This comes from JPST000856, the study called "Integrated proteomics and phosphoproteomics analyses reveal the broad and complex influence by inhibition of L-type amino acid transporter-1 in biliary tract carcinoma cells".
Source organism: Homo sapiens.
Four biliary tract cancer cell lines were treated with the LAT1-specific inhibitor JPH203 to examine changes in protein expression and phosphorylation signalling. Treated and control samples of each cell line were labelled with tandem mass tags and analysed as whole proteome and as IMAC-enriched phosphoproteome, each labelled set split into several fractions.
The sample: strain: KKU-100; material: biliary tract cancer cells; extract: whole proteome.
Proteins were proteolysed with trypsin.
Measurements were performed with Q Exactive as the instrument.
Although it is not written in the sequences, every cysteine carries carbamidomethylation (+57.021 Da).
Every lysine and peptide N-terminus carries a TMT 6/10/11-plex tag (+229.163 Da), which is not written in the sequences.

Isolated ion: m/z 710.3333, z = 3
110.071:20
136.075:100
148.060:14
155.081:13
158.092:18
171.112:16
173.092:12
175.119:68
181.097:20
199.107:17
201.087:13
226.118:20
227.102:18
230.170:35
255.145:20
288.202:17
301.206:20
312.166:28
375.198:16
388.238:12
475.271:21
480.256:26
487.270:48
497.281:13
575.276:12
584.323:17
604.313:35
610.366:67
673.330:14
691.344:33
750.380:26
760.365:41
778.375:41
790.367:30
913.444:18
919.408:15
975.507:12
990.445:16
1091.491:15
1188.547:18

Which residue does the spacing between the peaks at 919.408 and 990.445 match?
The step is 71.037; alanine (A) has residue mass 71.037 and matches it.

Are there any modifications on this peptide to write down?
No reportable modification.

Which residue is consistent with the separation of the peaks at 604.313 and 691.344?
A difference of 87.031 is observed; it matches serine (S), residue mass 87.032.

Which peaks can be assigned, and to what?
y1 +R 175.119, y3 +AE 375.198, y5 +AE 575.276, y7 +SQ 790.367, y8 +E 919.408, y9 +A 990.445, y10 +T 1091.491, y11 +P 1188.547, b1 +A 301.206, b2 +S 388.238, b3 +S 475.271, b4 +E 604.313, b5 +S 691.344, b6 +S 778.375, y1-NH3 158.092, b5-H2O 673.330, b6-H2O 760.365, a6 750.380, internal-TA-H2O 155.081, internal-PT-CO 171.112, internal-TA 173.092, internal-PT-H2O 181.097, internal-PT 199.107, internal-AE 201.087, Y immonium 136.075, cleaved tag 230.170

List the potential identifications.
ASSESSYPTAESQAEAER
ID confidence: 0.99
Other possibilities: nothing close

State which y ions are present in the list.
y1, y3, y5, y7, y8, y9, y10 and y11.

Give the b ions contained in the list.
b1, b2, b3, b4, b5 and b6.